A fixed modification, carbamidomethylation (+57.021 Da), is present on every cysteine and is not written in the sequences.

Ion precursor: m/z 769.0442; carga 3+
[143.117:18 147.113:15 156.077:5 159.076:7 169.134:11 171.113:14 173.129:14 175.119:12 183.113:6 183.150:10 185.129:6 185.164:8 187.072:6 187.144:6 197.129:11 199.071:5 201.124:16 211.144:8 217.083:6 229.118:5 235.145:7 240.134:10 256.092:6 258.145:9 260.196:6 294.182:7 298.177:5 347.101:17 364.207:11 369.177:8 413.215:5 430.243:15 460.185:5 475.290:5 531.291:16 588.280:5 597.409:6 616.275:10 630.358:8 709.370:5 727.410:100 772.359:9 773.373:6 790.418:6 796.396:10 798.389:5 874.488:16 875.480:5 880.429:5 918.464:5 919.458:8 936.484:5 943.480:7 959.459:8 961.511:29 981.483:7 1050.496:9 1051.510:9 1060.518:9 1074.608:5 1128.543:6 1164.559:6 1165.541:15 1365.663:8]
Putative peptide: GECLGVEEQASALSFPVTPASR (99%)
Modifications: only the fixed ones | Formula: C98H157N27O35S | Theoretical neutral mass: 2304.1056 Da | Precursor error: +2.2 ppm | Explained intensity: 58% | Bonds covered: 12 of 21 | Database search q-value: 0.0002 | Protein match: Protein 4.1 (Epb41, A6ISR5) | Residues: 825-846 | Residues the ladder does not order: G1-E2, G5-V6, E7-A12, P19-S21
Peaks accounted for:
175.12: y1
430.24: y4
531.29: y5
630.36: y6
727.41: y7
364.21: y7++
874.49: y8
961.51: y9
1074.61: y10
187.07: b2
347.10: b3
460.19: b4
616.28: b6
413.22: y4-NH3
1051.51: y20-NH3++
159.08: a2
588.28: a6
143.12: internal LG-CO
169.13: internal PV-CO
171.11: internal LG
173.13: internal LS-CO
183.11: internal LS-H2O
185.13: internal AL
197.13: internal PV
201.12: internal LS
229.12: internal VE
298.18: internal PVT

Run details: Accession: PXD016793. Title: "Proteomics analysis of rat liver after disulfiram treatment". The sample comes from Rattus norvegicus. The proteins had been digested by trypsin. Fragment spectra were generated by HCD and measured on Q Exactive.